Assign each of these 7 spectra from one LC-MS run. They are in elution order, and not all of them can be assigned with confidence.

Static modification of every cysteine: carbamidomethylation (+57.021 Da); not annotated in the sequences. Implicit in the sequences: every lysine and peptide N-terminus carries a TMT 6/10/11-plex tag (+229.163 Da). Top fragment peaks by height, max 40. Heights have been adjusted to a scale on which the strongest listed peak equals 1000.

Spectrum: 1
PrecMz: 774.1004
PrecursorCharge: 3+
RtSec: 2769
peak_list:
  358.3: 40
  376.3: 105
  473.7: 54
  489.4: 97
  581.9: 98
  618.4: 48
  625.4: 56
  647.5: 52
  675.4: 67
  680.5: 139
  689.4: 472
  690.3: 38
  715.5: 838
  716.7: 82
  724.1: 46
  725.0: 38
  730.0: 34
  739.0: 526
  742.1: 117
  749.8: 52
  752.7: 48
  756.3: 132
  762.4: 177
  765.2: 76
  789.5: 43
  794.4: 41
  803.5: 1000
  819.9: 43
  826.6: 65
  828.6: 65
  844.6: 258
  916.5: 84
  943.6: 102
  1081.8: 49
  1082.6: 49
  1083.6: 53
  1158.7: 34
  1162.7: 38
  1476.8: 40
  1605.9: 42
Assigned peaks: y1 at 376.3, y2 at 489.4, b6(2+) at 581.9, y3 at 618.4, b7(2+) at 625.4, b8-H2O(2+) at 680.5, b8(2+) at 689.4, y4 at 715.5, y4 13C at 716.7, b9-H2O(2+) at 730.0, b9(2+) at 739.0, y11(2+) at 752.7, b10-H2O(2+) at 794.4, b10(2+) at 803.5, y5-H2O at 826.6, y5 at 844.6, b12(2+) at 916.5, y6 at 943.6, y8 at 1158.7, b6 at 1162.7, b9 at 1476.8, b10 at 1605.9
Putative IDs:
- KTEESESQVEPEIK [high, 99%]
Mods: only the fixed ones; Precursor error: +0.7 ppm; Protein match: Sentrin-specific protease 6 (SENP6, Q9GZR1); Neutral mass: 2319.279 Da

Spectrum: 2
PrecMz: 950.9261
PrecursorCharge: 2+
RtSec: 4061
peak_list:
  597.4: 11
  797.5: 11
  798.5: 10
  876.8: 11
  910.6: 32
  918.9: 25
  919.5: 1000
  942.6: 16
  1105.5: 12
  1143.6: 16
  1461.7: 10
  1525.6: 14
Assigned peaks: b3 at 597.4, b5 at 797.5
Putative IDs:
- FGYTVSEENYM(+15.99)CR [low, 60%]
Neutral mass: 1899.838 Da

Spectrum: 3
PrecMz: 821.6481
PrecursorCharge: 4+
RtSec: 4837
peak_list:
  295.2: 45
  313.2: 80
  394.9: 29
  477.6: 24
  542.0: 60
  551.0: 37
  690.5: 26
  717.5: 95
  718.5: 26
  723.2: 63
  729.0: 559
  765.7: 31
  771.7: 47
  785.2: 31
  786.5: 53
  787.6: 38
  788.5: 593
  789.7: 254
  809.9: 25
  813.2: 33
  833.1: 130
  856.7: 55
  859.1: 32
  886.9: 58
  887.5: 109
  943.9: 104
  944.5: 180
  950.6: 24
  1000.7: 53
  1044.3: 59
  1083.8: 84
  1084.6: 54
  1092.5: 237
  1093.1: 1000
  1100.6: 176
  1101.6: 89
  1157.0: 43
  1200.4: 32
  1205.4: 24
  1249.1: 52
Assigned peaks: b5 at 717.5, b5 13C at 718.5, y21(3+) at 729.0, y14(2+) at 786.5, b6 at 788.5, b6 13C at 789.7, y24(3+) at 833.1, y17(2+) at 886.9, y18(2+) at 943.9, y19(2+) at 1000.7, y20(2+) at 1044.3, y21-H2O(2+) or b9-NH3 at 1083.8, y21(2+) at 1092.5, b9 at 1100.6, b9 13C at 1101.6, y23(2+) at 1200.4
Putative IDs:
- SLASEAPSQPSLNGGSPEGVESQDGVDHFR [fairly high, 90%]
Mods: only the fixed ones; Precursor error: +1.3 ppm; Protein match: DNA-binding protein SMUBP-2 (IGHMBP2, P38935); Neutral mass: 3282.563 Da

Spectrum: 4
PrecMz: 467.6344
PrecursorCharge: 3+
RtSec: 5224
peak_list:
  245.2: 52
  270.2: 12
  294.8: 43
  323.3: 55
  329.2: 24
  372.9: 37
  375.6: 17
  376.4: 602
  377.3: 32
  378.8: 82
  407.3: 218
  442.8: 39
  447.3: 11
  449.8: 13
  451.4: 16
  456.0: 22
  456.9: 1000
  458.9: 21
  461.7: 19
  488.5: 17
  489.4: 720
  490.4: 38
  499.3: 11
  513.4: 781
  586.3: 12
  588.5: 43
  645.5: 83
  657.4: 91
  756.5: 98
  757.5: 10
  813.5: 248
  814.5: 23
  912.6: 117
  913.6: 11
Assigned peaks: y2(2+) at 245.2, y1 at 376.4, y1 13C at 377.3, y5(2+) or b6(2+) at 407.3, b7(2+) at 456.9, y2 at 489.4, y2 13C at 490.4, b8(2+) at 513.4, b6 or y5 at 813.5, b7 at 912.6, b7 13C at 913.6
Putative IDs:
- TLGSQPVLK [medium, 75%]
- PVGSSVRLK [very low, 5%]
Neutral mass: 1399.881 Da

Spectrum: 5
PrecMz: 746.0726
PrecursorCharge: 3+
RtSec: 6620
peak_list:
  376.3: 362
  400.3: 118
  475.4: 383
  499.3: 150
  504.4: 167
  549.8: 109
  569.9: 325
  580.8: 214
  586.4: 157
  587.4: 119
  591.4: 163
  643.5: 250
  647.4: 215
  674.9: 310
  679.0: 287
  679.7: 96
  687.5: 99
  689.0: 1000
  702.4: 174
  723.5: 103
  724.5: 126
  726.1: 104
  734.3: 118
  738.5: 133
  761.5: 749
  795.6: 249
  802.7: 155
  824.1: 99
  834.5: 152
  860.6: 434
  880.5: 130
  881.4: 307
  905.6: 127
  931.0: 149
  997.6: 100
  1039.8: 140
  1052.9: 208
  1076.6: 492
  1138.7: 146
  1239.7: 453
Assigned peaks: y1 at 376.3, y2 at 475.4, y7(2+) at 499.3, y8(2+) at 580.8, y4 at 647.4, b4 at 687.5, b9(2+) at 689.0, y10(2+) at 702.4, b10(2+) at 738.5, y5 at 761.5, b11(2+) at 795.6, b12(2+) at 824.1, b5 at 834.5, y6 at 860.6, b13(2+) at 881.4, b14(2+) at 931.0, y7 at 997.6, b7 at 1076.6, b8 at 1239.7
Putative IDs:
- VTQEFLEYHVNGDVK [high, 99%]
Mods: only the fixed ones; Precursor error: +0.8 ppm; Protein match: Epididymis-specific alpha-mannosidase (MAN2B2, Q9Y2E5); Neutral mass: 2235.196 Da

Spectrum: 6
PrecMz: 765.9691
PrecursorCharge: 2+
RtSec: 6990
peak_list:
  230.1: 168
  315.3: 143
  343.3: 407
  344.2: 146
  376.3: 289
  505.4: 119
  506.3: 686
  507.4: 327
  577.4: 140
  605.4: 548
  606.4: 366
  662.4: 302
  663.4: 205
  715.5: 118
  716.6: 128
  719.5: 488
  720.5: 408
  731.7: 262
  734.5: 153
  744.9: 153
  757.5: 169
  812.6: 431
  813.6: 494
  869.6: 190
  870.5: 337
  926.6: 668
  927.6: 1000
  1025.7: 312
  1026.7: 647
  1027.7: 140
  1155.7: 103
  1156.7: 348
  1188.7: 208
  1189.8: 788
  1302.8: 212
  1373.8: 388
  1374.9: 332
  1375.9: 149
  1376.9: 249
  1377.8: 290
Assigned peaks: a1 at 315.3, b1 at 343.3, y1 at 376.3, y2 at 505.4, b2 at 506.3, a3 at 577.4, b3 at 605.4, b4 at 662.4, y4 at 715.5, b5 at 719.5, y5 at 812.6, y6 at 869.6, y7 at 926.6, y8 at 1025.7, b8 at 1026.7, b8 13C at 1027.7, b9 at 1155.7, y9 at 1188.7
Putative IDs:
- LYVGGPPLEK [high, 99%]
Mods: only the fixed ones; Precursor error: +0.9 ppm; Protein match: DNA polymerase subunit gamma-1 (POLG, P54098); Neutral mass: 1529.924 Da

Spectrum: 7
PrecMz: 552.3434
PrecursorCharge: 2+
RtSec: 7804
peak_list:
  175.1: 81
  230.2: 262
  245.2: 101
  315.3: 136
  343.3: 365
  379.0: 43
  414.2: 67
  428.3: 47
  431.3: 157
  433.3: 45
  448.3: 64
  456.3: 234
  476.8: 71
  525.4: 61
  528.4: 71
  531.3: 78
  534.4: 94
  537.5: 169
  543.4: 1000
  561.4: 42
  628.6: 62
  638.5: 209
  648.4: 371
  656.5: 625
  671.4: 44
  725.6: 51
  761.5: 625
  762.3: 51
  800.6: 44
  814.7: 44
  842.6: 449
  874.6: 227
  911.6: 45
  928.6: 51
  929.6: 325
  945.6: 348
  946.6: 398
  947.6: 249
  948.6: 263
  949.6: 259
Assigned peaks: y1 at 175.1, y2-NH3 at 245.2, a1 at 315.3, b1 at 343.3, a2 at 428.3, y3-NH3 at 431.3, y3 at 448.3, b2 at 456.3, b3-H2O at 525.4, y4 at 561.4, a4 at 628.6, b4-H2O at 638.5, y5 at 648.4, b4 at 656.5, y6 at 761.5, y6 13C at 762.3, a5 at 814.7, b5 at 842.6, b6-H2O at 911.6, b6 at 929.6
Putative IDs:
- LISIWSR [high, 99%]
Mods: only the fixed ones; Precursor error: +1.9 ppm; Protein match: Small subunit processome component 20 homolog (UTP20, O75691); Neutral mass: 1102.672 Da

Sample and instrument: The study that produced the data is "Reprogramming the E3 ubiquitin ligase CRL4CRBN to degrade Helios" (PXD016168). Sample from Homo sapiens. Recorded for this sample: run type: fraction series; strain: Jurkat; material: cells; health: T-cell acute lymphoblastic leukemia cell line; time: 4 hours; tmt channels: vehicle (DMSO) x3, ALV1 1 µM, ALV2 1 µM; fraction: 8. enzyme=trypsin. Fragment spectra were generated by CID and measured on Orbitrap Fusion Lumos. Fragments were measured at unit resolution, so match them within 0.5 m/z.